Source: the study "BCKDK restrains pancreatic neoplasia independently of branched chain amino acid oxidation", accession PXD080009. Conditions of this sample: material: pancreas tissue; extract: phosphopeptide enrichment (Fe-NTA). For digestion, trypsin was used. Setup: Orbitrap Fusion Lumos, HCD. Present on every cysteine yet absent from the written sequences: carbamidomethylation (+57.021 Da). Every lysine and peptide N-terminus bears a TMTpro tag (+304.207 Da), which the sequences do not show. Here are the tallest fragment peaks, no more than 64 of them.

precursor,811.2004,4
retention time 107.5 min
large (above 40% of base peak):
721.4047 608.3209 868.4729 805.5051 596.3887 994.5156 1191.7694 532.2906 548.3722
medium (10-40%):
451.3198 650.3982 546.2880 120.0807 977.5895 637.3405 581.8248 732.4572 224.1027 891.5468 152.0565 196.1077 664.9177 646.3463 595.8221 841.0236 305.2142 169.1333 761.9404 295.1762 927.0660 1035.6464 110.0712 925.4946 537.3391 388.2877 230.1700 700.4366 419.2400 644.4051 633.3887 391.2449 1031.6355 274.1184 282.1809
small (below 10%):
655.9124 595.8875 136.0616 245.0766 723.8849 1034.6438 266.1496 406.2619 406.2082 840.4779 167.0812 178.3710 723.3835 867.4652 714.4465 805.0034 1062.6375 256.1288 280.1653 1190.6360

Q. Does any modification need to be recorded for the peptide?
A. Yes, as follows: phosphorylation on S7.

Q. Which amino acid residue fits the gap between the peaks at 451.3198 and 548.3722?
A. Gap of 97.0524 observed, consistent with residue mass 97.0528 for proline (P).

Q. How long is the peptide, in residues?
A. The peptide is 22 residues long.

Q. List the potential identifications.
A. TSDIFGS(ph)PVTATAPLAHPNKPK - very strong

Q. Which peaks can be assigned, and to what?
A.
110.0712	immonium H
120.0807	immonium F
282.1809	internal APL
305.2142	cleaved tag
406.2619	b1
419.2400	internal PLAH
451.3198	y1
537.3391	y9^3
548.3722	y2
596.3887	y5^2
608.3209	b3
644.4051	internal PNK
664.9177	y6^2
700.4366	y7^2
721.4047	b4
805.5051	y9^2
840.4779	a5
841.0236	y10^2
868.4729	b5
891.5468	y11^2
925.4946	b6
927.0660	y12^2
977.5895	y13^2
994.5156	b7-H3PO4
1190.6360	b9-H3PO4
1191.7694	y5

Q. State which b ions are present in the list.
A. b1, b3, b4, b5 and b6.